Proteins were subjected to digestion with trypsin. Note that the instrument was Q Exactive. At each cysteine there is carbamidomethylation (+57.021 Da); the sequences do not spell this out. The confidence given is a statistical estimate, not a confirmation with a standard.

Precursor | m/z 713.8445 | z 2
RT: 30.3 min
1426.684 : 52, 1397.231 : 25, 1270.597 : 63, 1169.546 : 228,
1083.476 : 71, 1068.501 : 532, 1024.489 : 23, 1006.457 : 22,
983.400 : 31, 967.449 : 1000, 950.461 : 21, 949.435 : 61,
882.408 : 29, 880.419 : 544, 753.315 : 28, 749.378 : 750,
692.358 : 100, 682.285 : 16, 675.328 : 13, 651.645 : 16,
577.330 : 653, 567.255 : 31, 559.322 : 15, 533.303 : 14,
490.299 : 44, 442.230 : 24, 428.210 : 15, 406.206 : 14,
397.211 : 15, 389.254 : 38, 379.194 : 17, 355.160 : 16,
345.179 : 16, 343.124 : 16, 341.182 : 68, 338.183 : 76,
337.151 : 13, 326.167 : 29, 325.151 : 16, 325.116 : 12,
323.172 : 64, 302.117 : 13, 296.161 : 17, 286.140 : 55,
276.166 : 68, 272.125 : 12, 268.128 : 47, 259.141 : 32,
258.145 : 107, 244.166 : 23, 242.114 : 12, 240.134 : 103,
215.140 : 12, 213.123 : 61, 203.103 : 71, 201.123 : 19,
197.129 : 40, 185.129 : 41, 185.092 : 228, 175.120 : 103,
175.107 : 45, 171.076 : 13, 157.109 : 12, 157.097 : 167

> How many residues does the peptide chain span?
Peptide length = 14 residues.

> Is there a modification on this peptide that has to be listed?
No, none to report.

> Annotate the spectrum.
175.12  y1+ +R
276.17  y2+ +T
389.25  y3+ +I
490.30  y4+ +T
577.33  y5+ +S
692.36  y6+ +D
749.38  y7+ +G
880.42  y8+ +M
967.45  y9+ +S
1068.50  y10+ +T
1169.55  y11+ +T
1270.60  y12+ +T
157.10  b2+ +GV
258.15  b3+ +T
157.11  y1-H2O+
259.14  y2-NH3+
559.32  y5-H2O+
675.33  y6-NH3+
949.44  y9-H2O+
240.13  b3-H2O+
341.18  b4-H2O+
442.23  b5-H2O+
1426.68  prec+
175.11  int(TT-CO)
185.09  int(TT-H2O)
197.13  int(TI-H2O)
201.12  int(VT)
203.10  int(TT)
215.14  int(TI)

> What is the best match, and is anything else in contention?
GVTTTSMGDSTITR
Estimated probability: 0.99

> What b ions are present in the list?
b2 and b3.

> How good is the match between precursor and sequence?
m/z calculated: 713.8458. Resulting error: -1.8 ppm.